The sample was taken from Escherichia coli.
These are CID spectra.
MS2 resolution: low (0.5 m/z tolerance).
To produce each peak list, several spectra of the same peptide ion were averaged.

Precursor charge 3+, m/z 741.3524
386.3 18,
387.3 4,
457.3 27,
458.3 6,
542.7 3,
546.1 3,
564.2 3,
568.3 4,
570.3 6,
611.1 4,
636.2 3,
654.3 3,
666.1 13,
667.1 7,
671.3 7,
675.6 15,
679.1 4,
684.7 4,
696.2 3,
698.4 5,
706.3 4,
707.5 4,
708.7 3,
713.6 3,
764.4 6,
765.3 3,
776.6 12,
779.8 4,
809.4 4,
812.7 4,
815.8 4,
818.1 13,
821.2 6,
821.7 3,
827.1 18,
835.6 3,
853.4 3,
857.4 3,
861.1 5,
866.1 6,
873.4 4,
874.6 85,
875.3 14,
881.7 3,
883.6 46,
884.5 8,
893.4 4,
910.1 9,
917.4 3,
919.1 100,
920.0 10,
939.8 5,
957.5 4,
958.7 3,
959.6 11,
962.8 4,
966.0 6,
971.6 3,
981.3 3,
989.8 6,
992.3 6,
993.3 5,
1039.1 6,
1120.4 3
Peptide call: M[Oxidation]DTSLAEEVQQTMATLAPNR - 0.99
Mods: oxidation on M1
Elemental formula: C90H152N26O35S2
Cleavages seen: 10 of 19
Species: Escherichia coli
Order not fixed by the main ion series: M1-L5, A6-E7, Q11-T12, M13-A14, P18-R20
Annotation: b17++ = 919.1; b16-H2O++ = 874.6; b16++ = 883.6; y4 = 457.3; b15++ = 827.1; y3 = 386.3; b12++ = 675.6; b8-H2O = 875.3; b15-H2O++ = 818.1; b14++ = 776.6; b17-H2O++ = 910.1; y6 = 671.3; y5 = 570.3; b9 = 992.3; b7 = 764.4; y4 isotope = 458.3; b9 isotope = 993.3; y3 isotope = 387.3; y8 = 873.4; b8 = 893.4; b7 isotope = 765.3; b10 = 1120.4; b5 = 564.2